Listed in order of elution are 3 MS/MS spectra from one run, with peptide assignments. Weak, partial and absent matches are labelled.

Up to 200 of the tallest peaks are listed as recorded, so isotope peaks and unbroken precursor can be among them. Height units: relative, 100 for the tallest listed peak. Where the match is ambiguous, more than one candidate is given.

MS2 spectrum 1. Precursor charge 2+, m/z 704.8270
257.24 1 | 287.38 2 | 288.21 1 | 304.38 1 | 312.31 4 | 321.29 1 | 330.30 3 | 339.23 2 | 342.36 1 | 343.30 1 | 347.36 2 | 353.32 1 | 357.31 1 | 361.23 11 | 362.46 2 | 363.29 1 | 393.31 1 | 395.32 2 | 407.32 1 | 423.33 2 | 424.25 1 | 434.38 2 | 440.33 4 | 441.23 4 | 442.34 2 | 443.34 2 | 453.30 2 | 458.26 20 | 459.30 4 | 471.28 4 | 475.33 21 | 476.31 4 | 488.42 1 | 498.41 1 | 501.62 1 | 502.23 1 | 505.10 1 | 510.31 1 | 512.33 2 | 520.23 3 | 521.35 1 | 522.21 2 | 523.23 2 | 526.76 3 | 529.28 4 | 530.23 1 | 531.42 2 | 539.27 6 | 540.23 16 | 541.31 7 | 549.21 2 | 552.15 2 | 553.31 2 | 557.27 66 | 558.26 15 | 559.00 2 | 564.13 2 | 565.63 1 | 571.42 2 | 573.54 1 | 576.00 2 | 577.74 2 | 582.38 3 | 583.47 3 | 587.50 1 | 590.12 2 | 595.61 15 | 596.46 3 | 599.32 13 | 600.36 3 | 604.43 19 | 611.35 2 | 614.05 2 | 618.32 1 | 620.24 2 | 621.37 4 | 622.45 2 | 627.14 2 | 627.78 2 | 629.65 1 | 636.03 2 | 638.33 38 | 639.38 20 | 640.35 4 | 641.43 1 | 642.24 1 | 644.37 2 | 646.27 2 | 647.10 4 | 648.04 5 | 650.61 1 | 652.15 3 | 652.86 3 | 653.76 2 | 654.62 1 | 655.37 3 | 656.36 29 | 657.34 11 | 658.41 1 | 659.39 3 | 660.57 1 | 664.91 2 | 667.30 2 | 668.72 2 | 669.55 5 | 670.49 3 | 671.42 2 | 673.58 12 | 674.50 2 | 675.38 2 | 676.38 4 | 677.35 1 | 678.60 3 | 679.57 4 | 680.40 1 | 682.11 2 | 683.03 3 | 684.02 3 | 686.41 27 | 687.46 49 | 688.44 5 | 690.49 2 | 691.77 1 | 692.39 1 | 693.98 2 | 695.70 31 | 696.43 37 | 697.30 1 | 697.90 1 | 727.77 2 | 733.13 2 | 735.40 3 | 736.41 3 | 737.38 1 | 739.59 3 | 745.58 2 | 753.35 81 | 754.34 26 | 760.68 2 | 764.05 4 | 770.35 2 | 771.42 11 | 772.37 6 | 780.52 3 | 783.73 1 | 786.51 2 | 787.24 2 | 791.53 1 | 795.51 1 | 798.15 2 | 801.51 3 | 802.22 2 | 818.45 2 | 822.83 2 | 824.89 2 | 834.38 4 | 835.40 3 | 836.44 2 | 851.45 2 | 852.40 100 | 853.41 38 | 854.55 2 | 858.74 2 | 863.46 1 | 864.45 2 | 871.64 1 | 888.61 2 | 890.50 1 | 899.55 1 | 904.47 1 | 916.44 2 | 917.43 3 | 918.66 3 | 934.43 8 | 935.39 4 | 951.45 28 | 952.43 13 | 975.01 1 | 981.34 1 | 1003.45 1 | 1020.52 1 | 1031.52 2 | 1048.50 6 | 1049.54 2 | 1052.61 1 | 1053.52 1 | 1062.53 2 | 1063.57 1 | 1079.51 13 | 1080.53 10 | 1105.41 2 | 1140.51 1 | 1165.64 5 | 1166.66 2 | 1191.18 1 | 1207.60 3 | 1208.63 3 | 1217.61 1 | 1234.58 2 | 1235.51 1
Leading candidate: (cam)-GSQQVVDYNGER (low, 60%)
Interpreted peaks:
* 330.30 = b3
* 361.23 = y3
* 458.26 = b4
* 459.30 = b4+i
* 475.33 = y4
* 529.28 = a5
* 539.27 = b5-H2O
* 540.23 = b5-NH3
* 541.31 = b5-NH3+i
* 557.27 = b5
* 558.26 = b5+i
* 604.43 = y10(2+)
* 638.33 = y5
* 656.36 = b6
* 657.34 = b6+i
* 695.70 = p-H2O(2+)
* 735.40 = y6-H2O
* 753.35 = y6
* 771.42 = b7
* 772.37 = b7+i
* 834.38 = y7-H2O
* 852.40 = y7
* 853.41 = y7+i
* 916.44 = b8-H2O
* 917.43 = b8-NH3
* 934.43 = b8
* 935.39 = b8+i
* 951.45 = y8
* 952.43 = y8+i
* 1031.52 = b9-NH3
* 1048.50 = b9
* 1049.54 = b9+i
* 1062.53 = y9-NH3
* 1063.57 = y9-NH3+i
* 1079.51 = y9
* 1080.53 = y9+i
* 1207.60 = y10
* 1208.63 = y10+i
* 1234.58 = b11
* 1235.51 = b11+i

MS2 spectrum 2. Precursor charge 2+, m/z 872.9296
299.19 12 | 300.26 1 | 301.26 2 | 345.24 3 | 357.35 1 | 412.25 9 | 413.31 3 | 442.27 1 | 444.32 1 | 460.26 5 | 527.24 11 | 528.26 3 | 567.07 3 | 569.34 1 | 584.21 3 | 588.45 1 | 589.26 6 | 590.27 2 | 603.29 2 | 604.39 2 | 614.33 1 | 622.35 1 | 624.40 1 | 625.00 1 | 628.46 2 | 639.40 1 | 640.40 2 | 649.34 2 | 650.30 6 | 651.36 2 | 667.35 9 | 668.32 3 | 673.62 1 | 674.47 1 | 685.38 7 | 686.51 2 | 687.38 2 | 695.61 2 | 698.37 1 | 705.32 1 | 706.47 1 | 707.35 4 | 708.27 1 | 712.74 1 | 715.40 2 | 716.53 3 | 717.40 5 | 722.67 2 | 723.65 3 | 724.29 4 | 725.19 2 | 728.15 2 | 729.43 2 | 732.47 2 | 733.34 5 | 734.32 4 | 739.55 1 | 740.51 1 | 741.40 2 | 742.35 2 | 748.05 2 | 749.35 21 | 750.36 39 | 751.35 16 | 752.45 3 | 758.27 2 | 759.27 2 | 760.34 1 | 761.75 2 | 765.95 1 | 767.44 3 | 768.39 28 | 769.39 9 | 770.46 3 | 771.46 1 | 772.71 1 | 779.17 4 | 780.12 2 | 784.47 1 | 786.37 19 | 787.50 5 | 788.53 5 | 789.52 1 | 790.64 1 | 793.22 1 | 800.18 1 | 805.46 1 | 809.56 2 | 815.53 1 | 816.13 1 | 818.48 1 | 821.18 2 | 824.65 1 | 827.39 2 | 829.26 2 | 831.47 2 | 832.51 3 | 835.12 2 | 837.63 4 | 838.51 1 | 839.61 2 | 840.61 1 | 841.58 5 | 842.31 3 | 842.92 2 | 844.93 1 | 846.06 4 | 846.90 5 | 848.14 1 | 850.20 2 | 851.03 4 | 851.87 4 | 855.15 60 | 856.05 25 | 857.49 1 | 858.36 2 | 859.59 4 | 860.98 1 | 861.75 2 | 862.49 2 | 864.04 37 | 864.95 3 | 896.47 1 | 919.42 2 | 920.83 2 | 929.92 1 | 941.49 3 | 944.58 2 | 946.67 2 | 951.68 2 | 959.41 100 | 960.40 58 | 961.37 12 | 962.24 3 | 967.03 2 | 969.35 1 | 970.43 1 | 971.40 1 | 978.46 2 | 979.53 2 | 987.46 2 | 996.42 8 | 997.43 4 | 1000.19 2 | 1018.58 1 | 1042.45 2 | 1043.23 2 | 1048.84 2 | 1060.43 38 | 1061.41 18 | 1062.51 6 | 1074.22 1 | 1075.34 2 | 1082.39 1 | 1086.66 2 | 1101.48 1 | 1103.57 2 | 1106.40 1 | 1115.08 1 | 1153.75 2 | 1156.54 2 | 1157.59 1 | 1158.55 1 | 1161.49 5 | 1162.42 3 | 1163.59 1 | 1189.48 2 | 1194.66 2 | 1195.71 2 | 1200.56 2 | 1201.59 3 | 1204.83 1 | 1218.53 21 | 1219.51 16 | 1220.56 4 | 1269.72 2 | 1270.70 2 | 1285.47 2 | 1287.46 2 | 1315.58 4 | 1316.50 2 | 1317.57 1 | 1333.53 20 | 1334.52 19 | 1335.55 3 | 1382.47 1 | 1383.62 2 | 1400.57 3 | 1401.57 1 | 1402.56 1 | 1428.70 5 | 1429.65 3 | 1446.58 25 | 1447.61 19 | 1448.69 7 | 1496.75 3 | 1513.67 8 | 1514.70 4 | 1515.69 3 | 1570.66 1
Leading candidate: (cam)-LQLDGTTPIC(cam)EDIGR (medium, 65%)
Interpreted peaks:
* 299.19 = b2
* 345.24 = y3
* 412.25 = b3
* 413.31 = b3+i
* 460.26 = y4
* 527.24 = b4
* 528.26 = b4+i
* 584.21 = b5
* 589.26 = y5
* 590.27 = y5+i
* 667.35 = b6-H2O
* 685.38 = b6
* 686.51 = b6+i
* 749.35 = y6
* 768.39 = b7-H2O
* 769.39 = b7-H2O+i
* 786.37 = b7
* 787.50 = b7+i
* 864.04 = p-H2O(2+)
* 941.49 = y8-H2O
* 959.41 = y8
* 960.40 = y8+i
* 978.46 = b9-H2O
* 979.53 = b9-H2O+i
* 996.42 = b9
* 997.43 = b9+i
* 1060.43 = y9
* 1061.41 = y9+i
* 1161.49 = y10
* 1162.42 = y10+i
* 1200.56 = y11-H2O
* 1201.59 = y11-NH3
* 1218.53 = y11
* 1219.51 = y11+i
* 1285.47 = b11
* 1315.58 = y12-H2O
* 1333.53 = y12
* 1334.52 = y12+i
* 1383.62 = b12-NH3
* 1400.57 = b12
* 1401.57 = b12+i
* 1428.70 = y13-H2O
* 1446.58 = y13
* 1447.61 = y13+i
* 1513.67 = b13
* 1514.70 = b13+i

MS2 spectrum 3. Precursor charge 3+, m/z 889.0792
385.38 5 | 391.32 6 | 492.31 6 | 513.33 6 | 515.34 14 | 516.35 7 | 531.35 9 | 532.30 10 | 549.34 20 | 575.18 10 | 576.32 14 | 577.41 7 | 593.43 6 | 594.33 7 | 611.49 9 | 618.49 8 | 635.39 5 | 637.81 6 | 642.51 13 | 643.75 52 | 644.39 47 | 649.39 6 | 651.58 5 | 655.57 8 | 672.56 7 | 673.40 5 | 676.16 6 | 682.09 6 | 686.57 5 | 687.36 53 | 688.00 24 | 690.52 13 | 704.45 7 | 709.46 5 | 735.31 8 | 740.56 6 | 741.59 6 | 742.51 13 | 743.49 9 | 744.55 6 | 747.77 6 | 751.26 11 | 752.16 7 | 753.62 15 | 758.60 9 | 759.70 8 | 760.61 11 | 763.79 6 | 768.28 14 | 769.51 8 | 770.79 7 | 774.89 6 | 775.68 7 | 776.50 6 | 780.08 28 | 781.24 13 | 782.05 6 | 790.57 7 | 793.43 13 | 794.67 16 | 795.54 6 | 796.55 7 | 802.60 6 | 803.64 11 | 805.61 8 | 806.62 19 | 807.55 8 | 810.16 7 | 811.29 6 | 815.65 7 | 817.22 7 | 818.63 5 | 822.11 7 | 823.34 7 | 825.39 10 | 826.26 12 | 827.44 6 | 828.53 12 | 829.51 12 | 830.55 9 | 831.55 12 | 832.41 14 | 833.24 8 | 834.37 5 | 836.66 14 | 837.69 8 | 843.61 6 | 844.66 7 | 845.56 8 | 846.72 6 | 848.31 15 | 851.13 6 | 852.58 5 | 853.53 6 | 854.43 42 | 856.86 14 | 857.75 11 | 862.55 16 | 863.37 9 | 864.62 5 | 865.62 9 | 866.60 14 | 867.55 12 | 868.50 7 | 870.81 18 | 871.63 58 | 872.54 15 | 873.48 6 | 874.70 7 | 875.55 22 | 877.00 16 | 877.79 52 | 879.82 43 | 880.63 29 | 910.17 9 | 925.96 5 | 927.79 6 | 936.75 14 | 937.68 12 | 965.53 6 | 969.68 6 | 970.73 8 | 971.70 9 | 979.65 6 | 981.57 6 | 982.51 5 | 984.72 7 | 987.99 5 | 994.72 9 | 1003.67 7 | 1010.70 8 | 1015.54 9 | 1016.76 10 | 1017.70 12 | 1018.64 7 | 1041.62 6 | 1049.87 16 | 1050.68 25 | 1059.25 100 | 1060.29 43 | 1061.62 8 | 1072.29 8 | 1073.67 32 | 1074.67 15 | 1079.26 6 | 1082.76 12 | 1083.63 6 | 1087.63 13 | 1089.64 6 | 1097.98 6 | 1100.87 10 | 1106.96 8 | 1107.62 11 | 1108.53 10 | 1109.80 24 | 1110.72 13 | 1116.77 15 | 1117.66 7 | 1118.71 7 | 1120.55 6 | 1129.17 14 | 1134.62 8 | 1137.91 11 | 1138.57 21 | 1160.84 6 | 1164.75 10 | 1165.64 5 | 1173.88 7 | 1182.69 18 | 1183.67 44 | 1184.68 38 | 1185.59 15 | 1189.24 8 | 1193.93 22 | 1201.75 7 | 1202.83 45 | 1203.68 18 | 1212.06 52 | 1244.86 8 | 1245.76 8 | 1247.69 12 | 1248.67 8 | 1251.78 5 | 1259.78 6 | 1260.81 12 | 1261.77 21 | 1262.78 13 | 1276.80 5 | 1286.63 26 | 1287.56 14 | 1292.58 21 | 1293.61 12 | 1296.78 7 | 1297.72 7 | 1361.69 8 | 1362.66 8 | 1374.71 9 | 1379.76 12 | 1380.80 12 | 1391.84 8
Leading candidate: ATFQTPFSNLGQSPEGC(pam)SSYTFPK (medium, 70%)
Interpreted peaks:
* 391.32 = y3
* 492.31 = y4
* 549.34 = b5
* 643.75 = y11(2+)
* 687.36 = y12(2+)
* 690.52 = b13(2+)
* 742.51 = y6 or y13-H2O(2+)
* 751.26 = y13(2+)
* 780.08 = y14(2+)
* 793.43 = b7
* 803.64 = b15(2+)
* 836.66 = y15(2+)
* 1010.70 = y18(2+)
* 1059.25 = y19(2+)
* 1087.63 = b20(2+)
* 1107.62 = b10
* 1109.80 = y20(2+)
* 1202.83 = b22-H2O(2+)
* 1286.63 = y11
* 1287.56 = y11+i
* 1292.58 = b12
* 1293.61 = b12+i
* 1379.76 = b13
* 1380.80 = b13+i

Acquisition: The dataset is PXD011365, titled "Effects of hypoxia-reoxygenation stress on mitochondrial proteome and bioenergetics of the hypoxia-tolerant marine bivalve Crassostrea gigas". Species sampled: Magallana gigas. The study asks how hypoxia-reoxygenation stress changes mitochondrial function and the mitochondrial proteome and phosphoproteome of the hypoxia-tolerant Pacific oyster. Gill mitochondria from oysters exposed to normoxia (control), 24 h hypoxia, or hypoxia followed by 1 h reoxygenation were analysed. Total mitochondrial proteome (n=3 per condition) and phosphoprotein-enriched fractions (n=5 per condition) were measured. Gill mitochondria isolated; total proteins separated by 1D PAGE and in-gel trypsin digested (LTQ Orbitrap Classic), or phosphoproteins enriched with Pro-Q Diamond, short 1D PAGE cleanup, in-gel digestion, StageTips; C18 nanoLC, data-dependent CID MS/MS on LTQ Orbitrap Velos. Recorded for this sample: material: gill mitochondria; extract: phosphoprotein-enriched mitochondrial proteins. Peptides were generated by digestion with trypsin. Dissociation method: CID. Fragment masses are of low resolution, good to about 0.5 m/z.